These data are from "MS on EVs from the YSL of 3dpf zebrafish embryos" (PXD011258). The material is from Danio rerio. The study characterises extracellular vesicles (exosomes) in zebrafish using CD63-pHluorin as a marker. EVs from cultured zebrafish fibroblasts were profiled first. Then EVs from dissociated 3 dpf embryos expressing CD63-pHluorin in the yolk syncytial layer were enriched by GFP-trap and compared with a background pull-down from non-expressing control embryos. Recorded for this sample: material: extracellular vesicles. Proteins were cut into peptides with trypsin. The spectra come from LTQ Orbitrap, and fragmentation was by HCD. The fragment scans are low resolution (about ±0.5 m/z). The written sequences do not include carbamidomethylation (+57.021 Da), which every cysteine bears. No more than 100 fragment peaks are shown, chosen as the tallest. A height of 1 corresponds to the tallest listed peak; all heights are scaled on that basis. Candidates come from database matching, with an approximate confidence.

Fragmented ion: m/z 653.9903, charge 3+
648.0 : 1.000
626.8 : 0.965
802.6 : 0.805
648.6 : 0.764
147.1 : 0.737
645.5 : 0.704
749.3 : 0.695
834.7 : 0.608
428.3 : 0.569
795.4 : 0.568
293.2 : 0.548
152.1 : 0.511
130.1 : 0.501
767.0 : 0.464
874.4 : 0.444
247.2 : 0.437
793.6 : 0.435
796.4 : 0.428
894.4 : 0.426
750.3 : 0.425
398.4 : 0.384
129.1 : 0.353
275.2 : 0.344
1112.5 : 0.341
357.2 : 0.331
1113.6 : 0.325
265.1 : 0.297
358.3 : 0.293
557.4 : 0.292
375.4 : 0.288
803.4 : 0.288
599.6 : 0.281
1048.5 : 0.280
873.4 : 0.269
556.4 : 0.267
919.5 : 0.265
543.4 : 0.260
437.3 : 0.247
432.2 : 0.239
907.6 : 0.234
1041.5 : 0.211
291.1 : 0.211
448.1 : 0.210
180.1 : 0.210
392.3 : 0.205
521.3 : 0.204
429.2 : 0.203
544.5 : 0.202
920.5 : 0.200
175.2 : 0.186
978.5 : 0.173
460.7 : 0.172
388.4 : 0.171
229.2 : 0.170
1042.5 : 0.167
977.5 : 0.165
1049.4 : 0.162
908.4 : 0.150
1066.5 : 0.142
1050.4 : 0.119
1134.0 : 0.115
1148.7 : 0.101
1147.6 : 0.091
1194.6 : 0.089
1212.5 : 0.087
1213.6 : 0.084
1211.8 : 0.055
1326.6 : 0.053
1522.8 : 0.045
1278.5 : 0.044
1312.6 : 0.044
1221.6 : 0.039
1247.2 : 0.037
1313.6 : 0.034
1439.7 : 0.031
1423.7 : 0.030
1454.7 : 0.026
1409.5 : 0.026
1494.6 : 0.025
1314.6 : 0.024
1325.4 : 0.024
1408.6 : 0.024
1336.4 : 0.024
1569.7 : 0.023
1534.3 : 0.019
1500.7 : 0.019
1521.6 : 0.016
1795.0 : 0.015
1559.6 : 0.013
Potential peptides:
1. (ac)-HLVENNVAM(ox)VHDDAPLK [60%]
Peak labels:
| m/z | ion |
|---|---|
| 129.1 | y(1)-H2O |
| 147.1 | y(1) |
| 152.1 | a(1) |
| 180.1 | b(1) |
| 265.1 | a(2) |
| 275.2 | b(2)-H2O |
| 293.2 | b(2) |
| 357.2 | y(3) |
| 375.4 | b(6) 2+ |
| 392.3 | b(3) |
| 398.4 | y(7) 2+ |
| 428.3 | y(4) |
| 429.2 | y(4) iso1 |
| 448.1 | y(8) 2+ |
| 460.7 | b(8) 2+ |
| 521.3 | y(9) 2+ or b(4) |
| 543.4 | y(5) |
| 648.0 | precursor-H2O 3+ |
| 749.3 | b(6) |
| 750.3 | b(6) iso1 |
| 767.0 | b(13) 2+ |
| 795.4 | y(7) |
| 802.6 | b(14) 2+ |
| 834.7 | y(15) 2+ |
| 894.4 | y(8) |
| 907.6 | b(16) 2+ |
| 919.5 | b(8) |
| 920.5 | b(8) iso1 |
| 1041.5 | y(9) |
| 1042.5 | y(9) iso1 |
| 1048.5 | b(9)-H2O |
| 1049.4 | b(9)-H2O iso1 |
| 1066.5 | b(9) |
| 1112.5 | y(10) |
| 1147.6 | b(10)-H2O |
| 1211.8 | y(11) |
| 1439.7 | y(13) |